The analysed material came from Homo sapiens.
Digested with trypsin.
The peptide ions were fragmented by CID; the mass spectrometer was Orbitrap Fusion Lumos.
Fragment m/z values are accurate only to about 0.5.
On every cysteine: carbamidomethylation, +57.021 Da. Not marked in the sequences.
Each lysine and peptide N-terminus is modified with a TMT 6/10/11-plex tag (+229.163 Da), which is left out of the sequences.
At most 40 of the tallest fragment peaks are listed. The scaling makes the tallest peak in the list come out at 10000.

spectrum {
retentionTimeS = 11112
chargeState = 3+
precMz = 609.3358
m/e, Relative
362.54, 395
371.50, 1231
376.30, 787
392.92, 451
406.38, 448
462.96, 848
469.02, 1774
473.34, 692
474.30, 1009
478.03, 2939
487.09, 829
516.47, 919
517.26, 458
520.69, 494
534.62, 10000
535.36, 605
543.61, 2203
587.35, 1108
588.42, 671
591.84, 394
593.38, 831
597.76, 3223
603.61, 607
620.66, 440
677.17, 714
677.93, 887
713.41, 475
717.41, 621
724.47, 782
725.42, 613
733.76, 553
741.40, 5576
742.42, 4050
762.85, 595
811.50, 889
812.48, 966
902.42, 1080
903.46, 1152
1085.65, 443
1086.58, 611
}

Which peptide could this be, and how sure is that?
QAWTADISHLLWR, 0.99

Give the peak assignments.
406.38 y6++, 462.96 y7++, 474.30 y3, 587.35 y4, 677.17 b10++, 724.47 y5, 811.50 y6, 902.42 b6, 1085.65 b8-NH3

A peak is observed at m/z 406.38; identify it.
Peak m/z 406.38 -> y6++: the last 6 residues (SHLLWR), charge 2+.

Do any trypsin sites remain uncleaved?
No missed cleavages.

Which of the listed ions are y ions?
y3, y4, y5, y6 and y7.